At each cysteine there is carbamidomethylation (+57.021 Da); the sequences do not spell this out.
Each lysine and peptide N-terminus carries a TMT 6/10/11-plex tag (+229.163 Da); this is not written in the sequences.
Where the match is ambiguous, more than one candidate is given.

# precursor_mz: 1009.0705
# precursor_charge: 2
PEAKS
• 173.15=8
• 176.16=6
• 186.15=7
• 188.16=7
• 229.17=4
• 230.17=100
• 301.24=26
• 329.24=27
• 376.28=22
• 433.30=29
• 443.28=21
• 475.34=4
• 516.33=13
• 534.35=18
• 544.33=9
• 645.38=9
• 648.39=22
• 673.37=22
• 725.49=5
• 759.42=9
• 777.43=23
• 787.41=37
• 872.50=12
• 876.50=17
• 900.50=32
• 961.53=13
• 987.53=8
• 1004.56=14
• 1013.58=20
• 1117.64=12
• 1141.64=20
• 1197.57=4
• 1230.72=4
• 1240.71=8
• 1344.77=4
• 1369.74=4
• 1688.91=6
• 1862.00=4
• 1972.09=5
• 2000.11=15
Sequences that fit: {"VNTENLLQVENTGK": "firm, 99%"}
Modifications: only the fixed ones | Elemental formula: C81[13C]8H151N21[15N]2O29 | Calculated mass: 2016.1257 Da | Mass error: +0.4 ppm | Intensity explained: 87% | Backbone bonds with an ion: 13 of 13 | Measured neutral mass: 2016.126 Da | Residues whose order the peaks leave open: none
Peak identities:
376.28 y1
433.30 y2
534.35 y3
648.39 y4
777.43 y5
876.50 y6
1004.56 y7
1117.64 y8
1230.72 y9
1344.77 y10
1688.91 y13
329.24 b1
443.28 b2
544.33 b3
673.37 b4
787.41 b5
900.50 b6
1013.58 b7
1141.64 b8
1240.71 b9
1369.74 b10
759.42 y5-H2O
987.53 y7-NH3
301.24 a1
516.33 a3
645.38 a4
872.50 a6
230.17 cleaved tag

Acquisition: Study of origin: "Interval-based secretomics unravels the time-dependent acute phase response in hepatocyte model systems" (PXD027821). The specimen is from Homo sapiens. Recorded for this sample: material: secretome (cell culture supernatant). Proteins were subjected to digestion with trypsin. The data come from Q Exactive.